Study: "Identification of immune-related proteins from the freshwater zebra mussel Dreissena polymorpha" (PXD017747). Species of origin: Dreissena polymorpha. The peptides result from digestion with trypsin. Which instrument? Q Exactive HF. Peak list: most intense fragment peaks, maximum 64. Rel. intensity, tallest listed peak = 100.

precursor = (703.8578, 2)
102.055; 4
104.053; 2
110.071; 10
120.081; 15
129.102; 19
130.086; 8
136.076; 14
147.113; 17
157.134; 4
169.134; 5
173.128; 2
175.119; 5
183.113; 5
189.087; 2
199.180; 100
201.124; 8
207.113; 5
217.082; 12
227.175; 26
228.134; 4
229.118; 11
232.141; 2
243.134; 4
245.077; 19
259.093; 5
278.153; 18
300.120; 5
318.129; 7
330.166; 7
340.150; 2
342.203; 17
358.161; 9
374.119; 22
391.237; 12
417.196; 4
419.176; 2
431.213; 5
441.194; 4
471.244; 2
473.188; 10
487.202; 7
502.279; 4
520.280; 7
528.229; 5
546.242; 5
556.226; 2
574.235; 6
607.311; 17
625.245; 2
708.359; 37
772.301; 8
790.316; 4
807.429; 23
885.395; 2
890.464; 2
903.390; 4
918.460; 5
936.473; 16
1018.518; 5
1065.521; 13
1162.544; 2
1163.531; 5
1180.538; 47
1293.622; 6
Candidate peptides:
- LLDEEVTSEIMK [firm, 99%]
Modified residues: none | Chemical formula: C60H103N13O23S | Monoisotopic mass: 1405.7010 Da | Explained intensity: 81% | Backbone bonds with an ion: 11 of 11 | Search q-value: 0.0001 | Residues the ladder does not order: none
Ions assigned:
ion	m/z
immonium E	102.06
immonium M	104.05
y1-H2O	129.10
y1-NH3	130.09
y1	147.11
internal VT-CO	173.13
internal VT-H2O	183.11
internal TS	189.09
a2	199.18
internal VT	201.12
internal SE	217.08
b2	227.18
internal LD	229.12
internal EI	243.13
internal DE	245.08
internal EE	259.09
y2	278.15
internal TSE-H2O	300.12
internal TSE	318.13
internal EVT	330.17
internal LDE-H2O	340.15
b3	342.20
internal LDE	358.16
internal DEE	374.12
y3	391.24
internal EVTS	417.20
internal TSEI	431.21
b4	471.24
internal DEEV	473.19
internal LDEE	487.20
y4	520.28
y5	607.31
y6	708.36
y7	807.43
y8-H2O	918.46
y8	936.47
y9	1065.52
y10	1180.54
y11	1293.62